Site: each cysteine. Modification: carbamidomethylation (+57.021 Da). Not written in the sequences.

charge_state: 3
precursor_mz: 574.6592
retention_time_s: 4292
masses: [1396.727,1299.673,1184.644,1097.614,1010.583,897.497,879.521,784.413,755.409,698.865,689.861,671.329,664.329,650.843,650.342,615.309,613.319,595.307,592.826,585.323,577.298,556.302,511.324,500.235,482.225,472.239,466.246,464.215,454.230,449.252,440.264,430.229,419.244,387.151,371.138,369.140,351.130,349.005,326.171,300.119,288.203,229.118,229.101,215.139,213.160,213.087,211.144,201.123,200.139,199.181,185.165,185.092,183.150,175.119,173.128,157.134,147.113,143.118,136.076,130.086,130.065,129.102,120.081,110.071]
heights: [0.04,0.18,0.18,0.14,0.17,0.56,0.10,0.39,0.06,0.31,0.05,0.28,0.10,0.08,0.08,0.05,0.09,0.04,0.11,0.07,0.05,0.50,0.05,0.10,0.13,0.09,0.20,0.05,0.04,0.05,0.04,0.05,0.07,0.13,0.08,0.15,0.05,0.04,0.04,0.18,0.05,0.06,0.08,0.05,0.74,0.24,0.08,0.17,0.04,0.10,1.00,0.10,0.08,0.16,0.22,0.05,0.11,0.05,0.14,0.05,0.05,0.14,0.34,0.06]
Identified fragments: immonium H (110.071); SI-CO internal (173.128); y1 (175.119); LP-CO internal (183.150); PD-CO internal (185.092); a2 (185.165); SI internal (201.123); LP internal (211.144); PD internal (213.087); b2 (213.160); LD internal (229.118); y2 (288.203); PDS internal (300.119); LPD internal (326.171); PDSS internal (387.151); y3 (419.244); y7++ (449.252); y12+++ (466.246); PDSSI internal (500.235); y4 (556.302); y10++ (592.826); PDSSIL internal (613.319); y11++ (650.342); y11++ 13C (650.843); y5 (671.329); y12-H2O++ (689.861); y12++ (698.865); y13++ (755.409); y6 (784.413); y7 (897.497); y8 (1010.583); y9 (1097.614); y10 (1184.644); y11 (1299.673); y12 (1396.727)
ID: VILPDSSILLDHMLR
P(correct): 0.99
Modifications: none | Chemical formula: C77H132N20O22S | Precursor error: +0.7 ppm | Intensity explained: 74% | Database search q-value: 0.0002 | Observed mass: 1720.956 Da

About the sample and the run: The digest was prepared with trypsin. Recorded with HCD fragmentation (instrument: Orbitrap Exploris 480).